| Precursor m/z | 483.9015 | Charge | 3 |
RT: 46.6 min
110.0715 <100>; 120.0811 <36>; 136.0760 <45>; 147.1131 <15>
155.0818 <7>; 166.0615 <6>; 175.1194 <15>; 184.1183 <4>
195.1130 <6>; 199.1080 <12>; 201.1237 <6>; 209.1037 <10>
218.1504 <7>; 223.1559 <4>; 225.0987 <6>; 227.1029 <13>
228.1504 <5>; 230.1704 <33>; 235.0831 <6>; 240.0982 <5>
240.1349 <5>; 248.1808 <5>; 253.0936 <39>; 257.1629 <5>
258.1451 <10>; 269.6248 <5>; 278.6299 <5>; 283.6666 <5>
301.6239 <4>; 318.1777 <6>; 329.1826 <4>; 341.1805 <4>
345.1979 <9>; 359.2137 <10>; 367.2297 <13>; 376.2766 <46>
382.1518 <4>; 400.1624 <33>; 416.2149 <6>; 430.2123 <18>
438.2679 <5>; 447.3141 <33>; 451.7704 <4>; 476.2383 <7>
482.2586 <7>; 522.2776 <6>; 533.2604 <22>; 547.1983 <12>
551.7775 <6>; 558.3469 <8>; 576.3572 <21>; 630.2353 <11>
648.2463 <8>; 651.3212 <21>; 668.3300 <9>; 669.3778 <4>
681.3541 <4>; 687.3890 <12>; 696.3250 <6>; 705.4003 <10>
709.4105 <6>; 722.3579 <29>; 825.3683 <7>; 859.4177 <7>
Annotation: 376.2766 y1 | 447.3141 y2 | 576.3572 y3 | 705.4003 y4 | 253.0936 b2 | 400.1624 b3 | 547.1983 b4 | 648.2463 b5 | 558.3469 y3-H2O | 687.3890 y4-H2O | 235.0831 b2-H2O | 382.1518 b3-H2O | 630.2353 b5-H2O | 225.0987 a2 | 199.1080 TP internal | 227.1029 PE internal | 110.0715 H immonium | 120.0811 F immonium | 230.1704 intact tag
What it could be: {"DHFM[Oxidation]TPEEAK[TMT6plex]": 0.99}
Modified residues: oxidation on M4 and a TMT 6/10/11-plex tag on K10; Monoisotopic mass: 1448.6809 Da; Explained intensity: 53%; Cleavages seen: 8 of 9; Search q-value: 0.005; Observed mass: 1448.683 Da; Stretches of unproven order: D1-H2

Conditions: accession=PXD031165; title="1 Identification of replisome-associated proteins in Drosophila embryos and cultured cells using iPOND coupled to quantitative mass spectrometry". Sample source (organism): Drosophila melanogaster. iPOND (isolation of proteins on nascent DNA) coupled to TMT quantitative proteomics was used to identify replication fork-associated proteins in post-MZT Drosophila embryos and cultured S2 cells. EdU pulse-labelled samples were compared with thymidine chase controls across biological replicates multiplexed in one TMT experiment per system. Experimental condition: extract: iPOND streptavidin pull-down of EdU-labelled nascent chromatin; multiplexed conditions: EdU pulse and thymidine chase replicates. Enzyme used for proteolysis: trypsin. Fragmentation method: HCD.